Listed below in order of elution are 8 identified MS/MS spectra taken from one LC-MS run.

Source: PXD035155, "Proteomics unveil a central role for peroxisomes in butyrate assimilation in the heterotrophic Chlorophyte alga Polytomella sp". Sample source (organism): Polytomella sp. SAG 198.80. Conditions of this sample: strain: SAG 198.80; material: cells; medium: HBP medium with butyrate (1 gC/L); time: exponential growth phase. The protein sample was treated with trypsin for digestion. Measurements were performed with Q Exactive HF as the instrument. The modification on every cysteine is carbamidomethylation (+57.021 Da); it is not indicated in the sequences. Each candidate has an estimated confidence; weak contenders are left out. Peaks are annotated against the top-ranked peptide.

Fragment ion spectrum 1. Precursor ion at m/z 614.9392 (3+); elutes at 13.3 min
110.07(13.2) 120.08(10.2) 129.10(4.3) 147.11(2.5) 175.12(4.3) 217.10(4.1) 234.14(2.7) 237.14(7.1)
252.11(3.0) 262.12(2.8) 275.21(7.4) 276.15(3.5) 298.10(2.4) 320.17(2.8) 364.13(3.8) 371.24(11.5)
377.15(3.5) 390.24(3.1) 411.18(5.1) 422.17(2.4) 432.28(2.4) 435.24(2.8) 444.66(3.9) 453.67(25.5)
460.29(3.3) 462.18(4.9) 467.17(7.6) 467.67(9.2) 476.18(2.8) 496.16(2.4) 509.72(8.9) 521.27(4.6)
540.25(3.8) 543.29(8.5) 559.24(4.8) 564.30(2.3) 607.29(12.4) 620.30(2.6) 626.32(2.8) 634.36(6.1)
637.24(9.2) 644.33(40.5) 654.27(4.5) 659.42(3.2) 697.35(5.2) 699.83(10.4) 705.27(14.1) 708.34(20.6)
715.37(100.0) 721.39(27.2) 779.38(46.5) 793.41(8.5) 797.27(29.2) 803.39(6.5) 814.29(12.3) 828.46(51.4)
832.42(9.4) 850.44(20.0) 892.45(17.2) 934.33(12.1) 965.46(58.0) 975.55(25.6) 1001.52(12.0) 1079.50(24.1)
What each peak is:
110.07	imm(H)
175.12	y1
364.13	b3-NH3
371.24	y3-CH4SO
411.18	internal-HCL
435.24	y3
467.17	b7-H2O++
467.67	b7-NH3++
476.18	b7++
543.29	y5-CH4SO
559.24	b9-H2O++
607.29	y5
637.24	b5-NH3
644.33	y6-CH4SO
654.27	b5
708.34	y6
715.37	y7-CH4SO
779.38	y7
797.27	b6-NH3
814.29	b6
828.46	y8-CH4SO
892.45	y8
934.33	b7-NH3
Possible identities: {"QDHCLCHLATGDM[Oxidation]LR": "99%"}
Chemical formula: C73H119N25O25S3 | Error: -0.7 ppm | Matched intensity: 54%

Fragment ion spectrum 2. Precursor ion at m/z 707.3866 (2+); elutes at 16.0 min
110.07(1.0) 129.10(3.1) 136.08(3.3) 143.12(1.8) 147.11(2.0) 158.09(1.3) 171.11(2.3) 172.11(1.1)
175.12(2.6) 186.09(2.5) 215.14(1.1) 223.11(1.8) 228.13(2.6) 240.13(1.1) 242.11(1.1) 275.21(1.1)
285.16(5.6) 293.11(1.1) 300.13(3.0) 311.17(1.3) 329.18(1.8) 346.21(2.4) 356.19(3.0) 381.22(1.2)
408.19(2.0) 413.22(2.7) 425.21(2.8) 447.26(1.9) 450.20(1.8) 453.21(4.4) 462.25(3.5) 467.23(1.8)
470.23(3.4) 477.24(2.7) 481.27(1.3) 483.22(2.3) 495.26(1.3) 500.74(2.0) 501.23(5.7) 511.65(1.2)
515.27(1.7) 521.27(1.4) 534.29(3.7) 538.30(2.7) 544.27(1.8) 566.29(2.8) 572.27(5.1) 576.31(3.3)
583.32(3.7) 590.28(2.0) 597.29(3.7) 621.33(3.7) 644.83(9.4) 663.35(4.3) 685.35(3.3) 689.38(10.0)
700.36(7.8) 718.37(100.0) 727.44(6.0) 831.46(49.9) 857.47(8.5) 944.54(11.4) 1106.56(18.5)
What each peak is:
129.10	y1-H2O
143.12	a2
147.11	y1
158.09	internal-NA-CO
171.11	b2
186.09	internal-NA
228.13	internal-NI
285.16	b3
300.13	internal-NAN
329.18	y4-NH3
346.21	y4
356.19	b4
413.22	internal-NANI
447.26	y5
453.21	b5-NH3
470.23	b5
501.23	internal-PSSTGA
534.29	y6
566.29	b6-NH3
583.32	b6
621.33	y7
663.35	y14-NH3++
700.36	y8-H2O
718.37	y8
831.46	y9
944.54	y10
Possible identities: {"AVNANIIPSSTGAAK": "99%"}
Chemical formula: C60H104N18O21 | Error: -2.6 ppm | Matched intensity: 67%

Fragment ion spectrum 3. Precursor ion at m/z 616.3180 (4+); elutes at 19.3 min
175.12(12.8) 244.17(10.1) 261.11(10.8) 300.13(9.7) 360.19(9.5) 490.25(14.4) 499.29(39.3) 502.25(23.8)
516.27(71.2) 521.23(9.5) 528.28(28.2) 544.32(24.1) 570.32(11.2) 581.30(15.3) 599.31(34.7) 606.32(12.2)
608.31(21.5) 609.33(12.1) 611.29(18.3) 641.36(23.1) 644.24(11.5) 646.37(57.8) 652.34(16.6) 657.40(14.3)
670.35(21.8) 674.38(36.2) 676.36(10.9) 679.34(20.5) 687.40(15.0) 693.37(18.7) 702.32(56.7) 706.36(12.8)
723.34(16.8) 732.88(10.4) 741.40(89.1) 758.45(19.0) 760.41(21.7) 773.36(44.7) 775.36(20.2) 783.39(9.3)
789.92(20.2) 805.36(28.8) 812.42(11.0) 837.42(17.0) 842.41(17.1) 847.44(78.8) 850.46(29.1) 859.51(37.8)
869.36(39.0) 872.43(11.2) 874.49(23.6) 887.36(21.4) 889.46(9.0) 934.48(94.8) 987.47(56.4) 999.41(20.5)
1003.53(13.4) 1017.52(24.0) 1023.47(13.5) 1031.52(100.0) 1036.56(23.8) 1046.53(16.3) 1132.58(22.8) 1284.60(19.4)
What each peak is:
244.17	y2
499.29	y5
528.28	b7
570.32	y6
581.30	b8-H2O
599.31	b8
641.36	y7
652.34	b9-H2O
670.35	b9
741.40	b10
812.42	b11
1284.60	y13
Possible identities: {"AAAATAAAAAAPVVAPSDNETAAPSAPK": "90%"}
Chemical formula: C105H172N30O38 | Error: -0.8 ppm | Matched intensity: 19%

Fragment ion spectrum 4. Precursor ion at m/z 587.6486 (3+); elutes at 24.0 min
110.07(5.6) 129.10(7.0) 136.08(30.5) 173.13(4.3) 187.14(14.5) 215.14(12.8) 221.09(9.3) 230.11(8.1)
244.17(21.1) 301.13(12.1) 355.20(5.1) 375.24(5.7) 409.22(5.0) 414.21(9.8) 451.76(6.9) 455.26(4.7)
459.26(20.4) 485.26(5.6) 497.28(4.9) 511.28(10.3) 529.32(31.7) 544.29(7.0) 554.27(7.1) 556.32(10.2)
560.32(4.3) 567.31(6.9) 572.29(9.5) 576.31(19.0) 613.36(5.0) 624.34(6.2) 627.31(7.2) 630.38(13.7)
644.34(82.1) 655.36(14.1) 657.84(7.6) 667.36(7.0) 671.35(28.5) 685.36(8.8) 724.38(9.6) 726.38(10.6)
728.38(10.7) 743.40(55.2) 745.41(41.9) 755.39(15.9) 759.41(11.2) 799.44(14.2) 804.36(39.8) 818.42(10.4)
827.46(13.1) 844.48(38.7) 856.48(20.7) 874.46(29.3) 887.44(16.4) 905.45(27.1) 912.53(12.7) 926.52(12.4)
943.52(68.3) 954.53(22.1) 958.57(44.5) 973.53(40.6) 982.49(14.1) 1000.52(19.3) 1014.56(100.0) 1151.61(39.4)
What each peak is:
110.07	imm(H)
129.10	y1-H2O
136.08	imm(Y)
221.09	b2
244.17	y2
301.13	internal-YH
355.20	y3-NH3
409.22	internal-HASL
414.21	internal-IYH
459.26	y4
567.31	y11-H2O++
576.31	y11++
627.31	y6-NH3
644.34	y6
657.84	y12++
726.38	y7-NH3
743.40	y7
799.44	y15++
818.42	b7
887.44	b8-H2O
905.45	b8
943.52	y9
1000.52	b9-H2O
1014.56	y10
1151.61	y11
Possible identities: {"YGLIYHASLVGQSQPK": "99%"}
Chemical formula: C81H125N21O23 | Error: -1.0 ppm | Matched intensity: 50%

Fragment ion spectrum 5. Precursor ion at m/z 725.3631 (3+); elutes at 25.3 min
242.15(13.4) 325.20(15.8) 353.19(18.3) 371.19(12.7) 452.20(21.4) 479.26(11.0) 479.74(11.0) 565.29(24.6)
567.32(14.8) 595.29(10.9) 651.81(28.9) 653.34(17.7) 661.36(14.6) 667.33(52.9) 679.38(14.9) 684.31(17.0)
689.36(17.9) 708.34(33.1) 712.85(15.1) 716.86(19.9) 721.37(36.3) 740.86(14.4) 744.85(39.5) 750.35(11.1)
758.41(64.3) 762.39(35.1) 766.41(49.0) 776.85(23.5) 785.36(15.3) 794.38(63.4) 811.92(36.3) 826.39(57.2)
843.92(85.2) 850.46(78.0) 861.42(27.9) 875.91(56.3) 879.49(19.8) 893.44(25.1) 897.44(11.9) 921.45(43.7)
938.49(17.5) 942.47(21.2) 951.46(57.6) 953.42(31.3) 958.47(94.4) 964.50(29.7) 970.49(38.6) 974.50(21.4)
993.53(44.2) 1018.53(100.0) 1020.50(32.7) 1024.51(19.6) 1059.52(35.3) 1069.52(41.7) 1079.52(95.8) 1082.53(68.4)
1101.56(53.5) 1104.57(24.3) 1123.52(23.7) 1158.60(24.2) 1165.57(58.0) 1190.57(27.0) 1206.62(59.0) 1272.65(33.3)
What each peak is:
661.36	y5-H2O
679.38	y5
744.85	y14-CH4SO++
776.85	y14++
794.38	y15-CH4SO++
826.39	y15++
843.92	y16-CH4SO++
875.91	y16++
897.44	y7
951.46	y8-NH3
1018.53	y10-CH4SO
1082.53	y10
1165.57	y11-CH4SO
Possible identities: {"VAGPVVVADHM[Oxidation]GGAAM[Oxidation]YELVR": "90%"}
Chemical formula: C94H152N26O29S2 | Error: +0.7 ppm | Matched intensity: 29%

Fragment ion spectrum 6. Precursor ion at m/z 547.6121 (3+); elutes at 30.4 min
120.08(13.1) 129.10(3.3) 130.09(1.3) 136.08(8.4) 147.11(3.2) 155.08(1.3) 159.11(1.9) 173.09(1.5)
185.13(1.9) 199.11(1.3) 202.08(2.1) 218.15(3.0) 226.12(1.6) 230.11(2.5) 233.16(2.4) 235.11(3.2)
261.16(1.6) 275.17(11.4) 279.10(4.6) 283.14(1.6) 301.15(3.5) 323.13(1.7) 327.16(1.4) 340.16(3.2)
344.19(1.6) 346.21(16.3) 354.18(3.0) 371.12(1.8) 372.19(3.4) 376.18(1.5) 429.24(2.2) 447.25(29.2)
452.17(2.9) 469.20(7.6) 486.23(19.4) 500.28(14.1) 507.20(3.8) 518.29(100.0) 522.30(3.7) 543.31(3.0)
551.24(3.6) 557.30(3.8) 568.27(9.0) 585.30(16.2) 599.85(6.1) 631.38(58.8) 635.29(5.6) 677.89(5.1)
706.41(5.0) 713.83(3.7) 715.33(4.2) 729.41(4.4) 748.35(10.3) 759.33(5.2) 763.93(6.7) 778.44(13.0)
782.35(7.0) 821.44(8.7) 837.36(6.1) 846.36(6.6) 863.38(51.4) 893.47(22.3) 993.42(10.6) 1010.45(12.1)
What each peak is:
120.08	imm(F)
129.10	y1-H2O
130.09	y1-NH3
136.08	imm(Y)
147.11	y1
155.08	internal-AT-H2O
173.09	internal-AT
185.13	internal-LA
218.15	y2
230.11	internal-TAG
233.16	internal-FL-CO
235.11	b4-NH3++
261.16	internal-FL
275.17	y3
279.10	internal-YD
301.15	internal-ATAG
340.16	b3-NH3
346.21	y4
354.18	internal-NKE-H2O
372.19	internal-NKE
429.24	y5-H2O
447.25	y5
469.20	b4-NH3
486.23	b4
500.28	y6-H2O
518.29	y6
568.27	b5-NH3
585.30	b5
631.38	y7
748.35	b6
778.44	y8
846.36	b7-NH3
863.38	b7
893.47	y9
993.42	b8-NH3
1010.45	b8
Possible identities: {"NNKEVYDFLATAGAK": "98%"}
Chemical formula: C73H113N19O24 | Error: -3.7 ppm | Matched intensity: 82%

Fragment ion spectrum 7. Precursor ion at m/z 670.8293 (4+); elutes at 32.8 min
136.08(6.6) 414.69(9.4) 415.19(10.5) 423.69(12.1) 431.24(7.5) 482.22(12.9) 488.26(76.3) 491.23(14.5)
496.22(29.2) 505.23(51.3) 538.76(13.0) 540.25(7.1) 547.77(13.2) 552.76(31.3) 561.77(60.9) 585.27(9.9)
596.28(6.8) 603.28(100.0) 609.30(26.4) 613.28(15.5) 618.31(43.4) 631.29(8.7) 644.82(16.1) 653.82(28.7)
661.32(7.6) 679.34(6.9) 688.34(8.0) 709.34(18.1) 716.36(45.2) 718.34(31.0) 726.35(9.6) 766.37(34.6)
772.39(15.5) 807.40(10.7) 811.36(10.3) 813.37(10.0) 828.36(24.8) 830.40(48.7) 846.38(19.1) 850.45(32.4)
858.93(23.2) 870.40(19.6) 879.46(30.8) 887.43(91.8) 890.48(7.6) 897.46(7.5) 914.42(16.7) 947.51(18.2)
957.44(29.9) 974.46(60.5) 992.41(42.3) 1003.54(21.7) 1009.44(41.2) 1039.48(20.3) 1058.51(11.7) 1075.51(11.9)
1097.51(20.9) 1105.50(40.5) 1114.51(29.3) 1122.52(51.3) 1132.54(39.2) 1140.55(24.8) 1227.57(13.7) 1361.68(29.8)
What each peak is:
136.08	imm(Y)
414.69	b7-H2O++
415.19	b7-NH3++
423.69	b7++
431.24	y3
488.26	y4
496.22	b8-H2O++
505.23	b8++
552.76	b9-H2O++
561.77	b9++
585.27	y5-H2O
603.28	y5
609.30	b10-H2O++
613.28	b5-H2O
618.31	b10++
631.29	b5
644.82	b11-H2O++
653.82	b11++
709.34	b12-H2O++
716.36	y6
718.34	b12++
766.37	b13-NH3++
828.36	b7-H2O
830.40	y7
846.38	b7
870.40	y8-NH3
887.43	y8
957.44	y9-NH3
974.46	y9
992.41	b8-NH3
1009.44	b8
1075.51	y10
1105.50	b9-NH3
1114.51	y11-H2O
1122.52	b9
1132.54	y11
Possible identities: {"QHEHVSQYLLAELGTSGNLDGQQR": "98%"}
Chemical formula: C113H178N36O40 | Error: -4.5 ppm | Matched intensity: 74%

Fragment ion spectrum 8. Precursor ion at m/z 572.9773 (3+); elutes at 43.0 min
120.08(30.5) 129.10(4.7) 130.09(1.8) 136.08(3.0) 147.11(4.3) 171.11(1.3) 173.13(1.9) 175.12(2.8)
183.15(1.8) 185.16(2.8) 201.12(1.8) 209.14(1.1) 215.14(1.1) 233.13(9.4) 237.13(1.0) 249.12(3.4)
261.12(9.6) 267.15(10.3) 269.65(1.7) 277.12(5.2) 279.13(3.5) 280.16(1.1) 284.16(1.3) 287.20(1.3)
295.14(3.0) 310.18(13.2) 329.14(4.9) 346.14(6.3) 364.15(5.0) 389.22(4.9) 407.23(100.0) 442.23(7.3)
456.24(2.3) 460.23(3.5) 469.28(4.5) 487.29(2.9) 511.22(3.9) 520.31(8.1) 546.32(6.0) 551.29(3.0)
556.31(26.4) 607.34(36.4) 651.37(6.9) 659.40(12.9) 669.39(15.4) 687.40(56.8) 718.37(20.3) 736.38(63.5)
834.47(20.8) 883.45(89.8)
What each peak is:
120.08	imm(F)
129.10	y1-H2O
130.09	y1-NH3
136.08	imm(Y)
147.11	y1
173.13	internal-SI-CO
201.12	internal-SI
233.13	internal-PY-CO
249.12	internal-FE-CO
261.12	internal-PY
267.15	internal-FF-CO
277.12	internal-FE
287.20	a3
295.14	internal-FF
310.18	y2
346.14	internal-FES-H2O
364.15	internal-FES
389.22	y3-H2O
407.23	y3
442.23	y7++
469.28	b5-H2O
487.29	b5
511.22	internal-FFES
520.31	y4
556.31	b6-H2O
607.34	y5
659.40	a7
669.39	b7-H2O
687.40	b7
718.37	y6-H2O
736.38	y6
834.47	b8
883.45	y7
Possible identities: {"KVSATSIFFESLPYK": "99%"}
Chemical formula: C82H125N17O23 | Error: -2.0 ppm | Matched intensity: 93%